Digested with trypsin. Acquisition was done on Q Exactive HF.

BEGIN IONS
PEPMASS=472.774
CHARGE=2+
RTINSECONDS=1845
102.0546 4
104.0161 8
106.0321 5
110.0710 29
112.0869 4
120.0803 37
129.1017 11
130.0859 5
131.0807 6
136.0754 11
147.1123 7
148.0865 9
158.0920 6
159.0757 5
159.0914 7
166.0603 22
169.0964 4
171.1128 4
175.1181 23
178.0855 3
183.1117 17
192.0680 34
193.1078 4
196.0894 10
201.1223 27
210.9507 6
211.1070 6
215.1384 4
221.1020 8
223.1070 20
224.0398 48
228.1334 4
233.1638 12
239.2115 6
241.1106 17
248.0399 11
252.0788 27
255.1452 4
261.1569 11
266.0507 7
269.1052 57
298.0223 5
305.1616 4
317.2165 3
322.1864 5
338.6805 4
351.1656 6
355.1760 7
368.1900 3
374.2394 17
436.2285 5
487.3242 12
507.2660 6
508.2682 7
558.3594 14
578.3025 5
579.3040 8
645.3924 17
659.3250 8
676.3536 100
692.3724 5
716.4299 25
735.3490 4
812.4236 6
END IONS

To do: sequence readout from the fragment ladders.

The 2+ precursor ion, m/z 472.774, has neutral mass 943.533 Da.

Reading from the C-terminal end, the y series starts at water plus a proton (19.018):
y1 147.1123: +128.0945 = K
y3 317.2165: +170.1042 = perhaps A + V, or G + L/I (order unknown)
y4 374.2394: +57.0229 = G
y5 487.3242: +113.0848 = L/I
y6 558.3594: +71.0352 = A
y7 645.3924: +87.0330 = S
y8 716.4299: +71.0375 = A
Gap between the last y ion and the whole peptide (MH+): 228.11 = perhaps D + L/I, or E + V, or M + P (order unknown)

Result: (228.11 Da)ASALG(170.1042 Da)K, incomplete where a mass is shown. L stands for leucine or isoleucine, which have the same mass.

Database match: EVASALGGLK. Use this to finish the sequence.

228.11: EV, 228.111 by calculation
170.1042: GL, 170.106 by calculation
Calculated mass 943.534 Da; observed 943.533 Da.

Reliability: 99%
What each peak is:
mz,ion
147.1123,y1+
317.2165,y3+
374.2394,y4+
487.3242,y5+
558.3594,y6+
645.3924,y7+
716.4299,y8+
129.1017,y1-H2O+
130.0859,y1-NH3+
211.1070,b2-H2O+
102.0546,a1+
201.1223,a2+